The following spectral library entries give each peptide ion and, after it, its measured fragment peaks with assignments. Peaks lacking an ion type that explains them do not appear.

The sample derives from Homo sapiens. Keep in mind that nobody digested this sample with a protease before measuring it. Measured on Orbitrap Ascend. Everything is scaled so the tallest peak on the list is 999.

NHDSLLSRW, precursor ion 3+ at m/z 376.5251
159.092	277	immonium W
235.082	150	b2-NH3
252.110	311	b2
350.110	131	b3-NH3
367.137	264	b3
436.157	239	b4-H2O
437.142	119	b4-NH3
448.230	999	y3
454.169	346	b4
543.302	126	y4-H2O
549.246	119	b5-H2O
561.315	619	y4
567.252	172	b5
Estimated confidence: 0.99